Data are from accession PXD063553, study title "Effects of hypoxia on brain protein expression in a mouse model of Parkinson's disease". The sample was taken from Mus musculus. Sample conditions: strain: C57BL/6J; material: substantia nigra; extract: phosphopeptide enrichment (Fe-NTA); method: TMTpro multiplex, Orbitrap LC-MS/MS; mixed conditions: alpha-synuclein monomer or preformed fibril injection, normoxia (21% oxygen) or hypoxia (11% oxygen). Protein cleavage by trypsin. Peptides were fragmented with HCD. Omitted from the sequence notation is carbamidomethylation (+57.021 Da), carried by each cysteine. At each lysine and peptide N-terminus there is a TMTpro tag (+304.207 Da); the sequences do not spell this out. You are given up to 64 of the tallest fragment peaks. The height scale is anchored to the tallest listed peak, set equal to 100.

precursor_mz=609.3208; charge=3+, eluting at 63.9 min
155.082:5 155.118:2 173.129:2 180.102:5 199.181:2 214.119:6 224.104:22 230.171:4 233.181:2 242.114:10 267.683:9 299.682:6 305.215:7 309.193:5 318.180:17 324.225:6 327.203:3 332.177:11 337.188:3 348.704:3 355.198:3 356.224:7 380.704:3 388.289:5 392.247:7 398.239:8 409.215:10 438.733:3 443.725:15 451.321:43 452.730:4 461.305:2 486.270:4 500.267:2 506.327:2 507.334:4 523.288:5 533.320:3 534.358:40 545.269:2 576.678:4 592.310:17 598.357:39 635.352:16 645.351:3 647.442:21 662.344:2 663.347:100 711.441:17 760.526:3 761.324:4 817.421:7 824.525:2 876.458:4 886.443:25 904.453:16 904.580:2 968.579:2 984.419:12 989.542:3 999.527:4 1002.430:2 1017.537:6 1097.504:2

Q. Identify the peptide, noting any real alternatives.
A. SMS[+79.9663]APGSLLM[+15.9949]K [99%]

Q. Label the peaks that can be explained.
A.
  663.347 b4-H3PO4
  451.321 y1
  534.358 y2-CH4SO
  598.357 y2
  224.104 PGS-H2O internal
  647.442 y3-CH4SO
  592.310 b3-H3PO4
  711.441 y3
  904.453 b7-H3PO4
  984.419 b7-H2O
  242.114 PGS internal
  267.683 y2-CH4SO²⁺
  305.215 cleaved tag
  817.421 b6-H3PO4
  356.224 y3²⁺
  392.247 b1
  1017.537 b8-H3PO4
  299.682 y2²⁺
  324.225 y3-CH4SO²⁺
  523.288 b2
  155.082 PG internal
  761.324 b4
  533.320 y7²⁺
  355.198 PGSL internal
  760.526 y4-CH4SO
  1097.504 b8-H2O
  904.580 y6-CH4SO
  824.525 y4
  968.579 y6
  1002.430 b7

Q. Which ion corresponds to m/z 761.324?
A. The signal at m/z 761.324 corresponds to b4, namely the first 4 residues (SMSA), charge 1+.